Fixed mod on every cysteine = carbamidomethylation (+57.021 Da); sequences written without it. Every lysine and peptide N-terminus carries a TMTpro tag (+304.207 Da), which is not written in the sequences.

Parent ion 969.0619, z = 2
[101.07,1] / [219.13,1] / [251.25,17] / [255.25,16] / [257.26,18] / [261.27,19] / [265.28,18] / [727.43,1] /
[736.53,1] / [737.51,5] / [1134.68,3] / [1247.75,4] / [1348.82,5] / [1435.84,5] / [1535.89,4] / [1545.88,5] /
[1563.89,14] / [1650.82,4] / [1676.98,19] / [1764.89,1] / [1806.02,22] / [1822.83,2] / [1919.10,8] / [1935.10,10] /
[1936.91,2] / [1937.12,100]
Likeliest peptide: KPANDITSQLEI (confidence 99%)
Formula: C73[13C]14H147N17[15N]4O27
Theoretical neutral mass: 1936.1126 Da
Error: -1.7 ppm
Bonds covered: 8 of 11
Stretches of unproven order: P2-D5
Ion assignments:
737.51 → b1
1134.68 → b5
1247.75 → b6
1348.82 → b7
1435.84 → b8
1535.89 → a9
1545.88 → b9-18
1563.89 → b9
1676.98 → b10
1806.02 → b11
1937.12 → precursor

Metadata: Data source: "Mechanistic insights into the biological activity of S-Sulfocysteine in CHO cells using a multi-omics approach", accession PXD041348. The sample was taken from Cricetulus griseus. The sample: run type: fraction series; strain: CHO-K1 GS; material: cells; extract: tryptic peptides, high pH reversed-phase fraction; fraction: fraction 3. Peptides were produced with trypsin as the protease. Recorded on timsTOF Pro.